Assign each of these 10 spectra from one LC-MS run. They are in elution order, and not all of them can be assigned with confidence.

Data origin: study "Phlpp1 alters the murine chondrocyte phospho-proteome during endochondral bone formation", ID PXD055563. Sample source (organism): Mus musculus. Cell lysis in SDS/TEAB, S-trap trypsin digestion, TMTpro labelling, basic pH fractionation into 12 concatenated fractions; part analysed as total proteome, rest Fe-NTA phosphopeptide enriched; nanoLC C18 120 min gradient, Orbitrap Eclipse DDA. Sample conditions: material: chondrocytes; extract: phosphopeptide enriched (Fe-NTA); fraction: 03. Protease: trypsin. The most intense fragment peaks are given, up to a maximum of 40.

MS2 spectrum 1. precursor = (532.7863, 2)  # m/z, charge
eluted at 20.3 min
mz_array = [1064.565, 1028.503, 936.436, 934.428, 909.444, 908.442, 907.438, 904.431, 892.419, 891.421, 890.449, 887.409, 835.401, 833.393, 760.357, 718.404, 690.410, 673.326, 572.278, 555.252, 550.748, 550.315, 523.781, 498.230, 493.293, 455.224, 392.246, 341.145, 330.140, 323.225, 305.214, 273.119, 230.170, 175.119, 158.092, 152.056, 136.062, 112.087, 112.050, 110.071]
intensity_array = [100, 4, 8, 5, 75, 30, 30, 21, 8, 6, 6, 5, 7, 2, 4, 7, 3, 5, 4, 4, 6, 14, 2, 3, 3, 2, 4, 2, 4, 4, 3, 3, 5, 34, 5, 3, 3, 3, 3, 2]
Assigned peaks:
175.119 → y1 +R
572.278 → y6
673.326 → y7 +T
392.246 → b1 +[+304.2071]-S
493.293 → b2 +T
550.315 → b3 +G
718.404 → b5 +PA
890.449 → b7 +GD
158.092 → y1-NH3
273.119 → y2-NH3
330.140 → y3-NH3
498.230 → y5-NH3
555.252 → y6-NH3
690.410 → a5
523.781 → precursor-H2O(2+)
1064.565 → precursor
341.145 → int. PAGD
112.087 → immonium R-NH3
305.214 → intact tag
Best candidate: [+304.2071]-STGPAGDR (confidence 99%)
Explained intensity: 47%; Source protein: Chondroitin sulfate proteoglycan 4 (Cspg4, Q8VHY0); Location: 2139-2146; Order not fixed by the main ion series: P4-A5, G6-D7

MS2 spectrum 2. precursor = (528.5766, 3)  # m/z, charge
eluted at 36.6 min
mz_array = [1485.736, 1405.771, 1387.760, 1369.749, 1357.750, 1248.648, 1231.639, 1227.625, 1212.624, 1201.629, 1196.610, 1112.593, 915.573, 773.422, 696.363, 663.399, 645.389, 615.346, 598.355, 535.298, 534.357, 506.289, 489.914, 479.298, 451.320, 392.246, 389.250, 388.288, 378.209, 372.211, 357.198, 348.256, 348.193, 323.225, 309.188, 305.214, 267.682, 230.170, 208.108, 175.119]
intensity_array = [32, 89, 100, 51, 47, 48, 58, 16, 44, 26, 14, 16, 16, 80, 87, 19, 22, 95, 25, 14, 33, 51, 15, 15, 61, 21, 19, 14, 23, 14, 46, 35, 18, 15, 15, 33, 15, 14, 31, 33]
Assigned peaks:
175.119 → y1 +R
389.250 → y3 +LT
615.346 → y5 +PE
392.246 → b1 +[+304.2071]-S
309.188 → b3-H3PO4(2+)
305.214 → intact tag
Best candidate: [+304.2071]-SS[+79.9663]RSS[+79.9663]PELTR (confidence 70%); else [+304.2071]-SSRS[+79.9663]S[+79.9663]PELTR (confidence 5%); else [+304.2071]-SS[+79.9663]RS[+79.9663]SPELTR (confidence 5%)
The peaks do not settle the modification site.
Source protein: Serine/arginine repetitive matrix protein 2 (Srrm2, Q8BTI8); Location: 1646-1655

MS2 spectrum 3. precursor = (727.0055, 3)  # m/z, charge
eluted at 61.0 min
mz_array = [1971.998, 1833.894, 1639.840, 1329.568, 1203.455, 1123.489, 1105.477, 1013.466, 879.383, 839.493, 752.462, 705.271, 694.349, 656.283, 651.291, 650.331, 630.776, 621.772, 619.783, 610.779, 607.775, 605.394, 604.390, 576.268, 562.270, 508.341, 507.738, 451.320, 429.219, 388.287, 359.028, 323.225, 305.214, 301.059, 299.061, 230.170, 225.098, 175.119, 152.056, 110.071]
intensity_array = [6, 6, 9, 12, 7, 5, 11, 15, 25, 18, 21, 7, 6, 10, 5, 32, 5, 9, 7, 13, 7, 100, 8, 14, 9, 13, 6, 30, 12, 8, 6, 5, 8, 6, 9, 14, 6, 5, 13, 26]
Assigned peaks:
451.320 → y1 +K[+304.2071]
508.341 → y2 +G
605.394 → y3 +P
752.462 → y4 +F
839.493 → y5 +S
650.331 → b3 +[+304.2071]-TED
1203.455 → b7
879.383 → b5-H3PO4
1105.477 → b7-H3PO4
621.772 → b8-H3PO4(2+)
1329.568 → b9-H3PO4
705.271 → b9-H2O(2+)
694.349 → precursor-H3PO4(3+)
225.098 → int. HS
110.071 → immonium H
305.214 → intact tag
Best candidate: [+304.2071]-TEDC[+57.0215]S[+79.9663]PEHSFPGK[+304.2071] (confidence 99%)
Explained intensity: 62%; Source protein: Histone-lysine N-methyltransferase KMT5B (Kmt5b, Q3U8K7); Location: 626-638; Order not fixed by the main ion series: T1-D3, C4-E7

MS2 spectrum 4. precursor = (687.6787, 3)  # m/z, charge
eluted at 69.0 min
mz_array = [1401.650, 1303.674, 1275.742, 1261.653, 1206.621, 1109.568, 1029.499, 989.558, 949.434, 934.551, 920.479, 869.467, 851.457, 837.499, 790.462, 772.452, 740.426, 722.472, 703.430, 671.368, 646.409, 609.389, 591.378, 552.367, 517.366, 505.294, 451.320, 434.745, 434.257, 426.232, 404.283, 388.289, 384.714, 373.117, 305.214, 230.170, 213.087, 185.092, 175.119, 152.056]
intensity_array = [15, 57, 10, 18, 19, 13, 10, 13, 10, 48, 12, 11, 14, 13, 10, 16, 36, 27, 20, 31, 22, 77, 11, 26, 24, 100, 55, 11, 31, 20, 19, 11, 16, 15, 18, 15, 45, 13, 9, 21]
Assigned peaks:
451.320 → y1 +K[+304.2071]
552.367 → y2 +T
609.389 → y3 +G
722.472 → y4 +L
837.499 → y5 +D
934.551 → y6 +P
434.257 → b1 +[+304.2071]-E
505.294 → b2 +A
591.378 → y3-H2O
671.368 → b4-H3PO4
869.467 → b6-H3PO4
949.434 → b6-H2O
1029.499 → b7-H3PO4
185.092 → int. PD-CO
213.087 → int. PD
373.117 → int. C[+57.0215]PD
305.214 → intact tag
Best candidate: [+304.2071]-EAPS[+79.9663]PTC[+57.0215]PDLGTK[+304.2071] (confidence 99%)
Explained intensity: 56%; Source protein: E3 SUMO-protein ligase CBX4 (Cbx4, O55187); Location: 179-191; Order not fixed by the main ion series: P3-C7

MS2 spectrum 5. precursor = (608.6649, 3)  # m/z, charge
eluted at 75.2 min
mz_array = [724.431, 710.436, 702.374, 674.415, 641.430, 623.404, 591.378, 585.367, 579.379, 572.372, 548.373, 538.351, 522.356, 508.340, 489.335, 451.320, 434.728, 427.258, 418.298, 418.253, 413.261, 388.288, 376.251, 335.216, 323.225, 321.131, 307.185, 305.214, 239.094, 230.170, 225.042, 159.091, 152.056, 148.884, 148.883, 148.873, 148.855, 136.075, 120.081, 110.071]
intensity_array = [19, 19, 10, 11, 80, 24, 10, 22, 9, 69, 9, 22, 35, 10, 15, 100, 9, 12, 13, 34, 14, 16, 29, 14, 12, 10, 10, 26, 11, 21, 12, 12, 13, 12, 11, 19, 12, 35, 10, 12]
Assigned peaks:
451.320 → y1 +K[+304.2071]
522.356 → y2 +A
623.404 → y3 +T
710.436 → y4 +S
376.251 → b1 +[+304.2071]-A
489.335 → b2 +L
572.372 → b3-H3PO4
136.075 → immonium Y
305.214 → intact tag
Best candidate: [+304.2071]-ALT[+79.9663]PPSYSTAK[+304.2071] (confidence 98%)
Explained intensity: 42%; Source protein: Fidgetin (Fign, Q9ERZ6); Location: 398-408; Order not fixed by the main ion series: T3-Y7

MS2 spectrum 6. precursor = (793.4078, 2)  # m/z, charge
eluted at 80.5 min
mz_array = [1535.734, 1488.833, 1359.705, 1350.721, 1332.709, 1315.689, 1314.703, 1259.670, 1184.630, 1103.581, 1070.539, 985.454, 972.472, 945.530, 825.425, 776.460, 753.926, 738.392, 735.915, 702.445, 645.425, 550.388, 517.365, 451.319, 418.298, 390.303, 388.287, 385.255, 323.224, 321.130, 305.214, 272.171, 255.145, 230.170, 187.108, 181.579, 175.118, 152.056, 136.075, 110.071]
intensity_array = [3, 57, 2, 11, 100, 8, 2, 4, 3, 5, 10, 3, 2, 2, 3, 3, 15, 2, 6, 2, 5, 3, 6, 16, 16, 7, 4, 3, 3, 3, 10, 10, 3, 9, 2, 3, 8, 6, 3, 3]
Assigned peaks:
175.118 → y1 +R
272.171 → y2 +P
385.255 → y3 +L
418.298 → b1 +[+304.2071]-I
517.365 → b2 +V
645.425 → b3 +Q
776.460 → b4 +M
255.145 → y2-NH3
1070.539 → y10-H3PO4
1103.581 → b8-H3PO4
390.303 → a1
305.214 → intact tag
Best candidate: [+304.2071]-IVQMS[+79.9663]GNSLPR (confidence 50%); else [+304.2071]-IVQMSGNS[+79.9663]LPR (confidence 45%)
The peaks do not settle the modification site.
Source protein: SAFB-like transcription modulator (Sltm, Q8CH25); Location: 1004-1014

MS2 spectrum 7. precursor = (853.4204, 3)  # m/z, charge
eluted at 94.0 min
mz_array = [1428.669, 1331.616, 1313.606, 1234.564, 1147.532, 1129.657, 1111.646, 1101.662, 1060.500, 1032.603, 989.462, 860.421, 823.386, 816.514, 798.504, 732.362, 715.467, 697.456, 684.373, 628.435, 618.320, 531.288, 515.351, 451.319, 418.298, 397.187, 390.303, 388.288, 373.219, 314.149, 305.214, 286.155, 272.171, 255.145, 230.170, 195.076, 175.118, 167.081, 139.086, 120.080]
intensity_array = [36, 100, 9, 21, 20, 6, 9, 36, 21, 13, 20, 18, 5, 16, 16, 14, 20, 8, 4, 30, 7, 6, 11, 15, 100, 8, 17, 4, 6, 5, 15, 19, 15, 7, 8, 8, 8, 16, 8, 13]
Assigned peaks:
175.118 → y1 +R
272.171 → y2 +P
373.219 → y3 +T
531.288 → y5 +SA
618.320 → y6 +S
732.362 → y7 +N
860.421 → y8 +Q
989.462 → y9 +E
1060.500 → y10 +A
1147.532 → y11 +S
1234.564 → y12 +S
1331.616 → y13 +P
1428.669 → y14 +P
418.298 → b1 +[+304.2071]-I
515.351 → b2 +P
628.435 → b3 +I
715.467 → b4 +S
816.514 → b5 +T
255.145 → y2-NH3
1313.606 → y13-H2O
697.456 → b4-H2O
798.504 → b5-H2O
1032.603 → b7-H3PO4
1129.657 → b8-H3PO4
390.303 → a1
120.080 → immonium F
305.214 → intact tag
Best candidate: [+304.2071]-IPISTFS[+79.9663]PPSSAEQNSSATPR (confidence 99%)
Explained intensity: 80%; Source protein: Activating transcription factor 7-interacting protein 1 (Atf7ip, Q7TT18); Location: 945-965; Order not fixed by the main ion series: F6-S7, S17-A18

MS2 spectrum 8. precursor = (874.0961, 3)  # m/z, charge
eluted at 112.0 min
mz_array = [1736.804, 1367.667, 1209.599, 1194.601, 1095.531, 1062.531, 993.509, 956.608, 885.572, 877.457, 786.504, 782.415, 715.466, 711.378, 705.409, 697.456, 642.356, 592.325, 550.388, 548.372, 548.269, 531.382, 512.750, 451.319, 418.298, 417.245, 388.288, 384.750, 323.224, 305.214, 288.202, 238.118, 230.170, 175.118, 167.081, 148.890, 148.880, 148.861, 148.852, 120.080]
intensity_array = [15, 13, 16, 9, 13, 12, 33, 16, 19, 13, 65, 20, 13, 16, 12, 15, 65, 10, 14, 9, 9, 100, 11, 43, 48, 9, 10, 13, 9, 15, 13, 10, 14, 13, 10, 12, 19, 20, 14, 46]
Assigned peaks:
175.118 → y1 +R
288.202 → y2 +I
417.245 → y3 +E
642.356 → y6 +PGA
418.298 → b1 +[+304.2071]-L
531.382 → b2 +I
715.466 → b4 +PS
786.504 → b5 +A
885.572 → b6 +V
956.608 → b7 +A
711.378 → y7-H3PO4
782.415 → y8-H3PO4
993.509 → y10-H3PO4
1736.804 → y17-H3PO4
697.456 → b4-H2O
120.080 → immonium F
305.214 → intact tag
Best candidate: [+304.2071]-LIPSAVATGTFS[+79.9663]PNAS[+79.9663]PGAEIR (confidence 80%); else [+304.2071]-LIPSAVATGT[+79.9663]FSPNAS[+79.9663]PGAEIR (confidence 10%); else [+304.2071]-LIPSAVAT[+79.9663]GTFSPNAS[+79.9663]PGAEIR (confidence 10%)
The peaks do not settle the modification site.
Source protein: Serine/threonine-protein kinase N1 (Pkn1, P70268); Location: 525-546

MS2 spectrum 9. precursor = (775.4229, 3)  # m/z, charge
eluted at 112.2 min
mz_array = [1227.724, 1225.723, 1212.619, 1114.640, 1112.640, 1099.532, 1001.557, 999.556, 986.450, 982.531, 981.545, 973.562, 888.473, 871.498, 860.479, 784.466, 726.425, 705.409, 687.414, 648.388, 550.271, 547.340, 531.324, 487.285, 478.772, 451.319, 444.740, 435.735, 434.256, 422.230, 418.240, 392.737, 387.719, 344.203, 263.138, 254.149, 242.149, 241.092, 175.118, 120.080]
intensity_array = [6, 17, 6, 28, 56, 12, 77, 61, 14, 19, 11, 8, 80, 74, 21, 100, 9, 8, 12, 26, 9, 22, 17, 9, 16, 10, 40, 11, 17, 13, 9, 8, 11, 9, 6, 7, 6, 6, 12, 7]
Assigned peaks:
175.118 → y1 +R
418.240 → y4 +TAA
531.324 → y5 +L
687.414 → y7 +GV
784.466 → y8 +P
392.737 → y8(2+)
871.498 → y9 +S
999.556 → y10 +Q
1112.640 → y11 +L
1225.723 → y12 +L
434.256 → b1 +[+304.2071]-E
547.340 → b2 +L
648.388 → b3 +T
705.409 → b4 +G
986.450 → b6 +S[+79.9663]N
1099.532 → b7 +L
1212.619 → b8 +L
981.545 → y10-H2O
982.531 → y10-NH3
888.473 → b6-H3PO4
1001.557 → b7-H3PO4
1114.640 → b8-H3PO4
1227.724 → b9-H3PO4
242.149 → int. LQ
254.149 → int. PGV
Best candidate: [+304.2071]-ELTGS[+79.9663]NLLLQSPGVLTAAR (confidence 99%)
Explained intensity: 79%; Source protein: Protein EVI2A (Evi2a, P20934); Location: 193-211; Order not fixed by the main ion series: S5-N6, G13-V14, T16-A18

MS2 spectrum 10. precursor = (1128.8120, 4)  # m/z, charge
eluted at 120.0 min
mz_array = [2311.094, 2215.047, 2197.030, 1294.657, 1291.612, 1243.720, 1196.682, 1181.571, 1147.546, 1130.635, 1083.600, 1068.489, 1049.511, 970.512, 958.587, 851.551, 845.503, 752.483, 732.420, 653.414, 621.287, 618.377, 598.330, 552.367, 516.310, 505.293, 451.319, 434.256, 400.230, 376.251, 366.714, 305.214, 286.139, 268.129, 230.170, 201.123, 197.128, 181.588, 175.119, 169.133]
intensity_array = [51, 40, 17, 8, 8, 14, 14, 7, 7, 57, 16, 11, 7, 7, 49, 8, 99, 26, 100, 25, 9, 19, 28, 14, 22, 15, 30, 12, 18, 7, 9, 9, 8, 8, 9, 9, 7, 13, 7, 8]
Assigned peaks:
175.119 → y1 +R
400.230 → y3 +PQ
598.330 → y5 +PT
434.256 → b1 +[+304.2071]-E
505.293 → b2 +A
618.377 → b3 +L
732.420 → b4 +N
845.503 → b5 +I
958.587 → b6 +I
1130.635 → b8 +GD
1243.720 → b9 +I
1049.511 → y10-H3PO4
1291.612 → y12-H3PO4
2215.047 → y20-H3PO4
169.133 → int. PV-CO
197.128 → int. PV
201.123 → int. IS
286.139 → int. IGD
621.287 → int. PPPVDD
305.214 → intact tag
Best candidate: [+304.2071]-EALNIIGDISTSTVSTPVPPPVDDTWLQNTSGHS[+79.9663]PTPQR (confidence 70%); else [+304.2071]-EALNIIGDISTSTVSTPVPPPVDDTWLQNTS[+79.9663]GHSPTPQR (confidence 15%)
The peaks do not settle the modification site.